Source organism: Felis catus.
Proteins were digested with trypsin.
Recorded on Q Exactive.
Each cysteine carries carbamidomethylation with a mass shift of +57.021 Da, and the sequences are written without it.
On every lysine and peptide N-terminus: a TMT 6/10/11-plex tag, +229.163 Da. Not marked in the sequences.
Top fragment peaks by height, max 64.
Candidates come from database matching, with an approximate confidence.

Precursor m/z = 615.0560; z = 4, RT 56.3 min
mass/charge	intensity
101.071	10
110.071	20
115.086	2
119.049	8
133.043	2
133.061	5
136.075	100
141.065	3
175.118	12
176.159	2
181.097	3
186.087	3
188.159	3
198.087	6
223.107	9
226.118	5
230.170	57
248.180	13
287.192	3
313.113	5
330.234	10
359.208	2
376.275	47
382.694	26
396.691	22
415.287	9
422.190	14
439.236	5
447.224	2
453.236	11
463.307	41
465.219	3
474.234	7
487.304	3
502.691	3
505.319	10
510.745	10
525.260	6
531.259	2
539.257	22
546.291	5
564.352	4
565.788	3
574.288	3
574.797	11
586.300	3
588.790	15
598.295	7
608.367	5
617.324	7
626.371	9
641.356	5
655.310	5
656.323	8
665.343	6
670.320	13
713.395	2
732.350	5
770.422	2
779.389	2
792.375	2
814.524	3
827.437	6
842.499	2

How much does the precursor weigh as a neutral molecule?
Multiplying (m/z − 1.00728) by 4 gives a neutral mass of 2456.195 Da.

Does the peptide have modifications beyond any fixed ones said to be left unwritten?
Yes, it carries deamidation on N7.

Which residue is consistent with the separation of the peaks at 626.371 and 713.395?
That is a gap of 87.024, so it matches serine (S) (residue mass 87.032).

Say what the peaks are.
immonium Q = 101.071 | immonium H = 110.071 | immonium C(cam) = 133.043 | immonium Y = 136.075 | QG internal = 186.087 | intact tag = 230.170 | y(1) = 376.275 | b(5)(2+) = 396.691 | b(10)(3+) = 447.224 | b(6)(2+) = 453.236 | y(2) = 463.307 | b(7)(2+) = 510.745 | b(8)(2+) = 539.257 | b(9)(2+) = 588.790 | b(3) = 598.295 | y(3) = 626.371 | b(4) = 655.310 | b(10)(2+) = 670.320 | y(4) = 713.395 | y(5) = 770.422 | b(5) = 792.375 | y(6) = 827.437

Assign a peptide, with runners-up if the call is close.
CHAGHLN[Deamidated]GVYYQGGSYSK
Certainty: 0.98
Competing matches: none